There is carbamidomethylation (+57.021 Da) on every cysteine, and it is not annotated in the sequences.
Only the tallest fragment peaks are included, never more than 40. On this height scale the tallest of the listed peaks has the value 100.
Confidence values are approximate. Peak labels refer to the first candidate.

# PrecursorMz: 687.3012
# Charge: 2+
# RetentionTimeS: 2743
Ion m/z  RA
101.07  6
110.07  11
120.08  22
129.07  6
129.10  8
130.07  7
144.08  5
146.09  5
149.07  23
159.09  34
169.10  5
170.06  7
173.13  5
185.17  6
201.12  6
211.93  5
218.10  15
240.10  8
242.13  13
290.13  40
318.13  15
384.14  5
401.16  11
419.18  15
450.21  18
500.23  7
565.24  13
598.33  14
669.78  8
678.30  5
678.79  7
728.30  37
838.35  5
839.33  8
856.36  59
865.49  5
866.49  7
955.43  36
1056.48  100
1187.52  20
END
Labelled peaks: 450.21 y4 | 565.24 y5 | 728.30 y6 | 856.36 y7 | 955.43 y8 | 1056.48 y9 | 1187.52 y10 | 318.13 b2 | 419.18 b3 | 838.35 y7-H2O | 839.33 y7-NH3 | 401.16 b3-H2O | 500.23 b4-H2O | 290.13 a2 | 678.30 prec-H2O²⁺ | 678.79 prec-NH3²⁺ | 173.13 TV-CO internal | 201.12 TV internal | 101.07 immonium Q | 159.09 immonium W
ID: WMTVQYDSMGR (prob. 99%)
Elemental formula: C59H88N16O18S2 | Calculated mass: 1372.5904 Da | Error: -1.9 ppm | Bonds covered: 7 of 10

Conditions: The sample material stems from Homo sapiens. The sample: strain: U2OS; material: cells; method: Q Exactive HF; fraction: F4. Fragment ions were generated by HCD.